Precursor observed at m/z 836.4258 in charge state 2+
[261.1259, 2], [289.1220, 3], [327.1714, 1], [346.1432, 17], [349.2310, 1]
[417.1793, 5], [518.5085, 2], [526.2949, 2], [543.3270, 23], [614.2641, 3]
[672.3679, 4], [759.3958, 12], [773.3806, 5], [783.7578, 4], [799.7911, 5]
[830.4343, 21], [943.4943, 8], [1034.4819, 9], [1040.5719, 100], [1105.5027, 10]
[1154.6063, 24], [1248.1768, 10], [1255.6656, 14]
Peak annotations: {"y5": 543.3270, "y6 +E": 672.3679, "y7 +S": 759.3958, "y8 +A": 830.4343, "y10 +PL": 1040.5719, "y11 +N": 1154.6063, "y12 +T": 1255.6656, "b2 +[+27.9949]-M[+15.9949]I": 289.1220, "b3 +G": 346.1432, "b4 +A": 417.1793, "y5-17": 526.2949, "b6-18": 614.2641, "a2": 261.1259}
Peptide: [+27.9949]-M[+15.9949]IGATNPLASEPGTIR, fairly confident
Modifications: formylation on the N-terminus and oxidation on M1
Elemental formula: C70H118N20O25S
Calculated monoisotopic mass: 1670.8298 Da
Mass error: +4.3 ppm
Bond coverage: 9 of 15
Observed mass: 1670.837 Da

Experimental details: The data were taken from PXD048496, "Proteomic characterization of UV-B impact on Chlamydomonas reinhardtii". The biological source of the sample is Chlamydomonas reinhardtii. Conditions of this sample: material: cells, membrane-enriched pellet; treatment: UV-B; time: 16 h; medium: High Salt Medium. Cleavage enzyme: trypsin. Analysis was carried out on Q Exactive HF.